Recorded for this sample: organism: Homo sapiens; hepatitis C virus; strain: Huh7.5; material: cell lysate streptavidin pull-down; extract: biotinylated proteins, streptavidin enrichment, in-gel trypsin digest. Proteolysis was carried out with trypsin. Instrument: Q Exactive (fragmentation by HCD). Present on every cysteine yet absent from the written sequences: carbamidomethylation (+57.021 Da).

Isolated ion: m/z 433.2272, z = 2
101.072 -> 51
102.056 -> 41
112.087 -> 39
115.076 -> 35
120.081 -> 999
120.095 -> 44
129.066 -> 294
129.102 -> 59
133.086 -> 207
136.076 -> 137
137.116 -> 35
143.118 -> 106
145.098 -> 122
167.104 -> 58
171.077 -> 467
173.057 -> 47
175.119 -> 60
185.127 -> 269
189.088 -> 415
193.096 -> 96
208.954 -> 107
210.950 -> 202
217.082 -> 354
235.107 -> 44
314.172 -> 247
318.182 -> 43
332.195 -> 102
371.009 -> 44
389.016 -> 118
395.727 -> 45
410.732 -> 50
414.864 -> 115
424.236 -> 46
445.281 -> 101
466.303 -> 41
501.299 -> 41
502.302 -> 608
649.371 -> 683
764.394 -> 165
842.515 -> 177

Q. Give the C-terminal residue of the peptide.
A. It is arginine (R).

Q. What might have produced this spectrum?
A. TDFGIFR[+10.0083]
Certainty: very high

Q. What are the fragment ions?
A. 120.081: immonium F; 185.127: y1; 189.088: a2; 217.082: b2; 318.182: internal-FGI; 332.195: y2; 445.281: y3; 502.302: y4; 649.371: y5; 764.394: y6

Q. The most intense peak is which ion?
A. m/z 120.081 is identified as immonium F, representing the immonium ion of phenylalanine.

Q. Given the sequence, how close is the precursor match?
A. theoretical_mz=433.2257; error=+3.4 ppm.